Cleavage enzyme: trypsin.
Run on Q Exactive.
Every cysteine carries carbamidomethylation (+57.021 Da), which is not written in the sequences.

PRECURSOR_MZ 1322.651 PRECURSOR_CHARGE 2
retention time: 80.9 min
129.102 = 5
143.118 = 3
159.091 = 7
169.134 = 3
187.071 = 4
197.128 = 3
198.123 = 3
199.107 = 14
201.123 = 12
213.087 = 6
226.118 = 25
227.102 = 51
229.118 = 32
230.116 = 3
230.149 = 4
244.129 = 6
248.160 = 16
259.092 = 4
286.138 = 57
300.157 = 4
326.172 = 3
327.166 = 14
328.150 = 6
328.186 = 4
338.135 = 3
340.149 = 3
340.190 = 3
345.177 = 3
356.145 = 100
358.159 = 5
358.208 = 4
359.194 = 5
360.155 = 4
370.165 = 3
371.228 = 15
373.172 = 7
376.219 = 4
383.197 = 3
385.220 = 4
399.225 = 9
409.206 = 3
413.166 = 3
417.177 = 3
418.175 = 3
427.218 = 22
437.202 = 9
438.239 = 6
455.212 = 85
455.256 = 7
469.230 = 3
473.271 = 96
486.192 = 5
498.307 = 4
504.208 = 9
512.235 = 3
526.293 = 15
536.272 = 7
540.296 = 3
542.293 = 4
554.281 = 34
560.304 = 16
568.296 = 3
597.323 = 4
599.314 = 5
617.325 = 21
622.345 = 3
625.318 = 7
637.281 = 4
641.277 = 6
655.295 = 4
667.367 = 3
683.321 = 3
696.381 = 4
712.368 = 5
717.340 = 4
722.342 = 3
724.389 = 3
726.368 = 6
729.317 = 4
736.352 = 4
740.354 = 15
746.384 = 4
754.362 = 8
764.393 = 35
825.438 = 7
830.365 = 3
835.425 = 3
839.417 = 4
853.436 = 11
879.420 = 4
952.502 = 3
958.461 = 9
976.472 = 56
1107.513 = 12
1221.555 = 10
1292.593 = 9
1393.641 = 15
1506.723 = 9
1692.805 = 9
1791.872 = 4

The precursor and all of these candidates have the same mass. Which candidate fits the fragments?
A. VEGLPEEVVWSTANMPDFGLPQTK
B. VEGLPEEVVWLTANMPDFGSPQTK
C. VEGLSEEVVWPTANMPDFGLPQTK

Answer B: VEGLPEEVVWLTANMPDFGSPQTK. How many b and y ions match? 13 for A, 22 for B and 6 for C.

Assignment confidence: 99%
Annotation: int PEE (356.145); y4 (473.271); int PEEV (455.212); b3 (286.138); y9 (976.472); int PE (227.102); y7 (764.393); int PEEVV (554.281); b2 (229.118); int PQ (226.118); y6 (617.325); y5 (560.304); y2 (248.160); y13 (1393.641); a4 (371.228); int PE-CO (199.107); int PQT (327.166); a2 (201.123); y10 (1107.513); b8 (853.436); y11 (1221.555); y12 (1292.593); y9-H2O (958.461); int PDFGS (504.208); y15 (1692.805); b4 (399.225); y14 (1506.723); b7 (754.362); a8 (825.438); y4-H2O (455.256); W immonium (159.091); b6 (625.318); a7 (726.368); int PD (213.087); int EEV (358.159); y6-H2O (599.314); y3-NH3 (359.194); y1-H2O (129.102); y2-H2O (230.149); int VVWL (498.307); int PDF (360.155); int EE (259.092); int EVV (328.186); int EGL (300.157); y3-H2O (358.208); a6 (597.323); int EG (187.071); int VVW (385.220); y7-H2O (746.384); y16 (1791.872); b7-H2O (736.352); y8 (879.420); y5-H2O (542.293); y3 (376.219); int TANM (418.175); int PEE-H2O (338.135); int EEV-H2O (340.149); int PQ-CO (198.123); b8-H2O (835.425); int PDFG (417.177); int LPEE (469.230); b9 (952.502)